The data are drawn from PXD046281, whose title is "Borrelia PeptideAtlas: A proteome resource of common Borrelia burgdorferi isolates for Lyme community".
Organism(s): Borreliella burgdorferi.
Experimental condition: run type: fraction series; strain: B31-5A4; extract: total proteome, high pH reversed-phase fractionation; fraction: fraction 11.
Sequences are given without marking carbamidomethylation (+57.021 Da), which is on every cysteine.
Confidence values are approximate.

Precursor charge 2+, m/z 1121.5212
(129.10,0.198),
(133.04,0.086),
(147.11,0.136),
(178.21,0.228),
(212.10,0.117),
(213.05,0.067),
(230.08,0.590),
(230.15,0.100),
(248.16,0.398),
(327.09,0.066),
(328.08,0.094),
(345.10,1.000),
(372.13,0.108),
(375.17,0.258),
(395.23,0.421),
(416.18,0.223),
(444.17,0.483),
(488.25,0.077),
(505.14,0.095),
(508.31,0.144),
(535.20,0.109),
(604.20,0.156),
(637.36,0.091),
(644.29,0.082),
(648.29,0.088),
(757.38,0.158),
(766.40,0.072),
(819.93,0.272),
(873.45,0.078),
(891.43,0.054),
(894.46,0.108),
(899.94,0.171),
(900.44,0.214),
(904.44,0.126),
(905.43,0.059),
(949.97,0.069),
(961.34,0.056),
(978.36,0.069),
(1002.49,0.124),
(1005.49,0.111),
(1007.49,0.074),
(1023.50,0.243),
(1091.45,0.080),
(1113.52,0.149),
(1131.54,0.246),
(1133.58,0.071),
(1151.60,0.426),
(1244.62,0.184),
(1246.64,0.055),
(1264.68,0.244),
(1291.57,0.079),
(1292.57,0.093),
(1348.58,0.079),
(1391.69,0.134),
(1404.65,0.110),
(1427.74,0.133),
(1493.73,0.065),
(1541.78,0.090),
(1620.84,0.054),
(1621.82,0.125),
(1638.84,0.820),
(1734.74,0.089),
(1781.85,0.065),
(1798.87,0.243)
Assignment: N[Deamidated]NDVCPNYIKEQEEIFTK (toss-up) / NN[Deamidated]DVCPNYIKEQEEIFTK (toss-up)
Neutral mass: 2241.028 Da
Fragment matches (best match): 147.11 -> y1 +K, 248.16 -> y2 +T, 395.23 -> y3 +F, 508.31 -> y4 +I, 637.36 -> y5 +E, 766.40 -> y6 +E, 894.46 -> y7 +Q, 1023.50 -> y8 +E, 1151.60 -> y9 +K, 1264.68 -> y10 +I, 1427.74 -> y11 +Y, 1541.78 -> y12 +N, 1638.84 -> y13 +P, 819.93 -> y13 2+, 1798.87 -> y14 +C, 899.94 -> y14 2+, 230.08 -> b2 +N[Deamidated]N, 345.10 -> b3 +D, 444.17 -> b4 +V, 604.20 -> b5 +C, 978.36 -> b8 +PNY, 1091.45 -> b9 +I, 1348.58 -> b11 +KE, 1734.74 -> b14 +QEE, 129.10 -> y1-H2O, 230.15 -> y2-H2O, 1005.49 -> y8-H2O, 1133.58 -> y9-H2O, 1620.84 -> y13-H2O, 1621.82 -> y13-NH3, 1781.85 -> y14-NH3, 891.43 -> y14-NH3 2+, 213.05 -> b2-NH3, 327.09 -> b3-H2O, 328.08 -> b3-NH3, 961.34 -> b8-NH3, 416.18 -> a4, 212.10 -> int. PN, 372.13 -> int. CPN, 375.17 -> int. PNY, 488.25 -> int. PNYI, 535.20 -> int. CPNY, 133.04 -> immonium C(cam), 900.44 -> y14 2+ isotope